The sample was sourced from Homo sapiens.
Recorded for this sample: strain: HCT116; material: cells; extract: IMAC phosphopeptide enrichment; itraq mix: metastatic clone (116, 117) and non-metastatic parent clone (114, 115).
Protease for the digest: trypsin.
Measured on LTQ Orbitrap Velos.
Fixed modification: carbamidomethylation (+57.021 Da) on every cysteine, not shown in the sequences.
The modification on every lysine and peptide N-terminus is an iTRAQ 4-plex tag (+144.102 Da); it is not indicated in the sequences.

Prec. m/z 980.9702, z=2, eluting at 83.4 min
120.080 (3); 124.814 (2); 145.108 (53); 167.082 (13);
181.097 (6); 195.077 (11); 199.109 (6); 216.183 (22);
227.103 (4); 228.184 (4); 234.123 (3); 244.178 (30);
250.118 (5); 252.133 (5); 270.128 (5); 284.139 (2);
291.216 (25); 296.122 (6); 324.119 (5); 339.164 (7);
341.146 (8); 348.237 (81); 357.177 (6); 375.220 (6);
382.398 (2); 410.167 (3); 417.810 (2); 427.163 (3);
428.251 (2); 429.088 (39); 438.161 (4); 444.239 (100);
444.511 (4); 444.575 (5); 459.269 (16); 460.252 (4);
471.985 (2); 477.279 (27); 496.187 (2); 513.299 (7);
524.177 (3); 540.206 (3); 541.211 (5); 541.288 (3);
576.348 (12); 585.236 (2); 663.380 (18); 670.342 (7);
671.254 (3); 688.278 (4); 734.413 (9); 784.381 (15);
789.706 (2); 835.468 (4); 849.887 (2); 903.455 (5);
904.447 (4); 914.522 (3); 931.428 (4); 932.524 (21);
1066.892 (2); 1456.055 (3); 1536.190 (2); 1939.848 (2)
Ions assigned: 291.22 = y1 +K | 348.24 = y2 +G | 477.28 = y3 +E | 576.35 = y4 +V | 663.38 = y5 +S | 734.41 = y6 +A | 835.47 = y7 +T | 932.52 = y8 +P | 244.18 = b1 +V | 375.22 = b2 +M | 459.27 = y3-H2O | 460.25 = y3-NH3 | 444.24 = b3-H3PO4 | 541.29 = b4-H3PO4 | 670.34 = b5-H3PO4 | 784.38 = b6-H3PO4 | 216.18 = a1 | 181.10 = PT-H2O internal | 199.11 = PT internal | 227.10 = PE internal | 341.15 = PEN internal | 357.18 = PTAS internal | 120.08 = F immonium | 145.11 = intact tag
Interpretation: VMS(+79.97)PENFPTASVEGK - 0.99
Molecular formula: C77[13C]6H134N19[15N]2O29PS
Calculated monoisotopic mass: 1959.9257 Da
Precursor error: +0.1 ppm
Share of listed intensity explained: 72%
Cleavages seen: 10 of 14
Source protein: Chromodomain-helicase-DNA-binding protein 9 (CHD9, Q3L8U1)
Protein's organism: Homo sapiens